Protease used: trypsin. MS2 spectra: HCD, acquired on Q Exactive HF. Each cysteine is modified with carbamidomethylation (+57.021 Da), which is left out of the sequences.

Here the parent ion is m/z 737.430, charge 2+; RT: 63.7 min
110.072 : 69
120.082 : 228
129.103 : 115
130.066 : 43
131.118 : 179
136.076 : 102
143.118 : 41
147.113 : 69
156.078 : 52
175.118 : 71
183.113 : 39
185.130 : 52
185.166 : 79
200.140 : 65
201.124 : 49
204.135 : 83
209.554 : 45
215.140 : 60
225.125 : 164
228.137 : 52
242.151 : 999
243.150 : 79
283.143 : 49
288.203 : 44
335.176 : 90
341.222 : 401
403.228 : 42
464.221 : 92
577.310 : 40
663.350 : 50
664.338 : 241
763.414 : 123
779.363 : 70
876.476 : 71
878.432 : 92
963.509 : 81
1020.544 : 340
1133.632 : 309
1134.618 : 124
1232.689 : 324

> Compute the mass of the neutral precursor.
The calculation (m/z − 1.00728) × 2 returns 1472.845 Da.

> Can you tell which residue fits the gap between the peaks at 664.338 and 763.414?
Delta = 99.076; match: valine (V) (residue mass 99.068).

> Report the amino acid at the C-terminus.
K = lysine.

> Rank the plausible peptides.
IQVLGSLVSLEMGK (prob. 0.99)

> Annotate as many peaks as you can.
129.103 is y1-H2O; 147.113 is y1; 183.113 is internal SL-H2O; 200.140 is internal QV-CO; 201.124 is internal SL; 204.135 is y2; 225.125 is b2-NH3; 228.137 is internal QV; 242.151 is b2; 335.176 is y3; 341.222 is b3; 464.221 is y4; 577.310 is y5; 664.338 is y6; 763.414 is y7; 876.476 is y8; 963.509 is y9; 1020.544 is y10; 1133.632 is y11; 1232.689 is y12

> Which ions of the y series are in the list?
y1, y2, y3, y4, y5, y6, y7, y8, y9, y10, y11 and y12.

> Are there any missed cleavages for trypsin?
Missed cleavages: none.

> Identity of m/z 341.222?
The signal at m/z 341.222 corresponds to b3, namely the first 3 residues (IQV), charge 1+.

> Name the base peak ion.
The m/z 242.151 peak is b2, meaning the first 2 residues (IQ), charge 1+.